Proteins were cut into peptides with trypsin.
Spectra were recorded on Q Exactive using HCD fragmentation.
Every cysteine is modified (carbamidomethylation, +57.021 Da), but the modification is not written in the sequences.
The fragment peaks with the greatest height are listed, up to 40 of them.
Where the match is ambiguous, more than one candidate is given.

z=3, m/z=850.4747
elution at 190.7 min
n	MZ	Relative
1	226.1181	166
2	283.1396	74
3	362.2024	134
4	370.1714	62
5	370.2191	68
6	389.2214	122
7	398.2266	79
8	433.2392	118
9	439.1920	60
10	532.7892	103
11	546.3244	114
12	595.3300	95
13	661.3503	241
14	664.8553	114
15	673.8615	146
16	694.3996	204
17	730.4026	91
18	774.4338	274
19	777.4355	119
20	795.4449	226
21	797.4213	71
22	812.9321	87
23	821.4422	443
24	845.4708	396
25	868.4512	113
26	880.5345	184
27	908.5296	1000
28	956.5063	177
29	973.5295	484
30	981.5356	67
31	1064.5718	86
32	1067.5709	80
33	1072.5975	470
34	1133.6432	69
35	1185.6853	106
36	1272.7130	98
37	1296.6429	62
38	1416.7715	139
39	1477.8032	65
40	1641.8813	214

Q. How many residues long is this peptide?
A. Residues: 26.

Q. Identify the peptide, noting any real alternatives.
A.
* VRNPGAVTLPQGSSLVQAIDLAGGTK 99%

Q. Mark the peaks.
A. 908.5296 b9+; 973.5295 y10+; 1072.5975 y11+; 821.4422 y17++; 845.4708 y9+; 774.4338 y8+; 661.3503 y7+; 795.4449 b8+; 1641.8813 y17+; 694.3996 b7+; 880.5345 a9+; 956.5063 y10-NH3+; 226.1181 int(PQ); 673.8615 b14-H2O++; 1416.7715 y15+; 362.2024 y4+; 389.2214 b8-H2O++; 777.4355 b8-H2O+; 433.2392 y5+; 546.3244 y6+; 1185.6853 y12+; 1272.7130 y13+; 595.3300 b6+; 730.4026 b15-H2O++; 812.9321 y17-NH3++; 398.2266 b8++; 283.1396 int(PQG); 1133.6432 b11+; 370.2191 b3+; 1477.8032 b15+; 370.1714 int(PQGS)

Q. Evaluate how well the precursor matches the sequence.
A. The m/z should be 850.4730 in theory, so the error is +1.9 ppm.

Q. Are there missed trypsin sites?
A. 1 skipped, after R2.

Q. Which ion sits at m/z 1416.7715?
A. m/z 1416.7715 is y15+: the last 15 residues (GSSLVQAIDLAGGTK), charge 1+.

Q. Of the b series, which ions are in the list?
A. b3, b6, b7, b8, b9, b11 and b15.